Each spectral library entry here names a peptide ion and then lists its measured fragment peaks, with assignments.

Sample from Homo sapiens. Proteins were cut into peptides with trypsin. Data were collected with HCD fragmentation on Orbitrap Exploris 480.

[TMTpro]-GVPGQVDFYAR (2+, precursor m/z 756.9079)
110.071|21
112.087|10 [immonium R-17]
115.087|7
116.071|8
120.081|29 [immonium F]
136.076|30 [immonium Y]
158.093|15 [y1-17]
167.082|5
172.108|10
175.119|63 [y1]
179.170|6
186.088|5 [internal-GQ]
212.103|4
229.130|11 [y2-17]
230.170|29
232.141|7
232.177|5
233.181|10
235.108|7 [internal-YA]
246.156|7 [y2]
255.145|7
283.141|31 [internal-PGQ]
304.162|5
305.215|32 [whole tag]
311.139|4 [internal-FY]
323.225|11
354.214|6
362.236|43 [b1]
382.209|14 [internal-VPGQ]
388.288|13
392.193|6 [y3-17]
409.219|8 [y3]
418.299|14
433.310|22 [a2]
451.230|6
451.320|16
461.305|44 [b2]
480.208|5
497.236|29 [internal-PGQVD]
508.342|11
539.261|6 [y4-17]
546.262|8
556.288|100 [y4]
615.379|5 [b4]
636.316|7
638.384|6
644.303|8 [internal-PGQVDF]
671.315|7 [y5]
735.387|5
743.437|14 [b5]
884.486|6
957.535|13 [b7]
1035.490|7 [y9-17]
1052.516|36 [y9]
1283.655|8
1334.654|7
1337.670|7
1339.674|7
1340.669|11
1351.683|22
1352.679|39
1355.692|32
1356.693|38
1357.696|57
Est. probability: 0.99

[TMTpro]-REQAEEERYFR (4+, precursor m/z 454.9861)
110.071|62
112.087|34 [immonium R-17]
113.071|10
115.087|21
116.071|15
120.069|5
120.081|28 [immonium F]
136.071|8
136.076|23 [immonium Y]
153.147|5
154.150|6
157.108|5 [y1-18]
158.093|24 [y1-17]
159.092|5
175.119|100 [y1]
201.087|5
207.643|5
230.170|17
233.181|7
245.125|5
269.125|5
305.215|29 [whole tag]
321.180|12 [y4^2]
322.188|11 [y2]
322.241|7
323.225|16
369.262|5
377.198|5
381.233|5
385.701|24 [y5^2]
388.288|11
418.299|6
425.804|5
444.290|6
445.754|7
450.222|9 [y6^2]
451.320|21
459.753|7 [b5^2]
485.250|25 [y3]
547.261|5
550.261|7 [y8^2]
552.935|9
554.273|10
601.330|6
602.336|6
603.842|6
605.779|8 [y9-17^2]
614.291|5 [y9^2]
624.325|8 [y4-17]
635.387|6
678.813|11 [y10^2]
746.423|5
747.421|16
748.423|17
749.370|6
750.431|10
751.436|14
752.438|16
753.373|6 [y5-17]
753.438|17
755.393|7
882.410|6 [y6-17]
903.507|6
1011.453|5 [y7-17]
Est. probability: 0.99

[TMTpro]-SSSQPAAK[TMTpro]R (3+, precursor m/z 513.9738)
110.071|100
111.055|5
112.087|14 [immonium R-17]
113.071|6
115.087|6
116.071|9
120.081|5
157.109|5 [y1-18]
158.093|17 [y1-17]
175.119|77 [y1]
230.170|20
232.177|5
244.093|5
251.159|19
253.093|12
265.156|10
273.120|9
305.215|18 [whole tag]
306.199|6
364.251|7 [a1]
374.236|5
388.288|8
392.246|36 [b1]
407.231|12
414.245|5
479.277|6 [b2]
481.772|5
501.312|6
523.226|5
529.305|20
548.299|5 [b3-18]
566.310|12 [b3]
583.337|5
661.431|6 [y3-17]
666.373|6 [a4]
689.890|12
690.389|21
691.895|14
692.395|16
692.898|22
694.368|20 [b4]
802.400|6
829.521|12 [y5-17]
846.547|22 [y5]
1155.622|5
1200.614|6
1201.608|9
1202.612|10
1207.634|7
1208.630|8
1210.644|8
1212.649|11
1217.636|27
1219.637|42
1223.656|16
1225.658|31
1227.667|32
1229.675|43
1231.674|26
1248.635|6
1253.654|5
1255.658|5
1257.668|6
1258.676|6
Est. probability: 0.99

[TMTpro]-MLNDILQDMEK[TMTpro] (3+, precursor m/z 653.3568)
110.071|5
120.081|44
136.076|9
159.092|27
159.113|3
173.129|3
175.119|6
185.092|3
197.129|3
201.123|3
205.032|4
226.667|9
230.077|3 [internal-ND]
230.171|12
233.181|8
242.151|4 [internal-LQ]
244.093|6 [internal-QD]
245.076|3
284.104|4
285.010|5
303.705|3
305.215|14 [whole tag]
355.070|6
357.177|3 [internal-LQD]
362.236|3
388.289|7
389.708|2
408.260|3 [a1]
418.299|5
436.254|24 [b1]
436.277|3
438.901|2
450.449|2
451.320|54 [y1]
457.794|3
475.320|3
522.357|4
524.311|2
531.381|3
534.285|16 [y6^2]
538.351|4
549.340|13 [b2]
562.352|3 [y2-18]
564.405|3
580.363|18 [y2]
590.347|7
621.425|7
647.368|16
662.380|3
663.382|10 [b3]
711.407|8 [y3]
726.045|3
768.499|3
777.409|7
778.409|100 [b4]
778.468|5
826.432|7 [y4]
863.502|6 [a5]
891.493|26 [b5]
937.463|3 [y5-17]
954.496|3 [y5]
1004.579|4 [b6]
1399.983|3
1607.316|3
Est. probability: 0.99

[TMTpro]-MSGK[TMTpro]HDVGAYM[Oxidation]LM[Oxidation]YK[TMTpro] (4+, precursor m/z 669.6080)
110.071|66 [immonium H]
120.081|15
136.076|61 [immonium Y]
169.134|15
175.119|34
179.170|6
180.102|18
185.092|7
197.129|8
230.082|11
230.170|41
232.177|8
233.180|19
261.127|8 [internal-M[Oxidation]L]
274.187|7
288.203|11
305.215|47 [whole tag]
311.106|7 [internal-YM[Oxidation]]
323.225|19
348.257|6
374.563|11
383.896|16 [b5^3]
388.288|24
398.242|15
418.299|6
421.903|11
422.237|100 [b6^3]
427.569|6
436.255|10 [b1]
445.928|13
451.320|91 [y1]
455.260|22 [b7^3]
473.933|7
474.267|95 [b8^3]
477.298|6
479.599|10
488.616|11
497.946|64 [b9^3]
506.307|6
506.809|33 [b4^2]
542.968|14
552.301|11 [b10^3]
561.340|6
575.341|8 [b5^2]
578.345|8
579.978|9
594.305|6
605.394|6
614.383|86 [y2]
624.370|8
632.347|6
632.852|30 [b6^2]
682.387|9 [b7^2]
697.422|28 [y3-64]
710.895|15 [b8^2]
732.417|8
746.416|31 [b9^2]
761.419|12 [y3]
810.508|14 [y4-64]
813.949|8
827.947|12 [b10^2]
874.504|10 [y4]
893.542|6
1109.576|9
Est. probability: 0.99